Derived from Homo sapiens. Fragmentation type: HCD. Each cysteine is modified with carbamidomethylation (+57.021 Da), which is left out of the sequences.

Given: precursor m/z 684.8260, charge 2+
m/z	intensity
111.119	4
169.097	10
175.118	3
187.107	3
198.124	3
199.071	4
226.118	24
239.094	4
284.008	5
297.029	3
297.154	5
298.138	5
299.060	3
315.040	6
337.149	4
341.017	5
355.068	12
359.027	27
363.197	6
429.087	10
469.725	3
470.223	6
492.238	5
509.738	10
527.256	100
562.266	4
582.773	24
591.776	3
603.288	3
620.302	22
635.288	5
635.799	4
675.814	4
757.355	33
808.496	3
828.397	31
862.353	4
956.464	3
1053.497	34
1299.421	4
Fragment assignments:
- 175.12: y1
- 363.20: y3
- 492.24: y4
- 620.30: y5
- 757.36: y6
- 828.40: y7
- 1053.50: y9
- 527.26: y9^2+
- 591.78: y10^2+
- 635.29: y11^2+
- 187.11: b2
- 469.73: y8-H2O^2+
- 582.77: y10-H2O^2+
- 169.10: b2-H2O
- 298.14: b3-H2O
- 675.81: prec-H2O^2+
- 198.12: int(PQ-CO)
- 226.12: int(PQ)
- 297.15: int(PQA)
Candidates, best first: {"VSEPQAHQESTR": 0.99}
Modifications: none; Formula: C55H89N19O22; Share of listed intensity explained: 72%; Protein's organism: Homo sapiens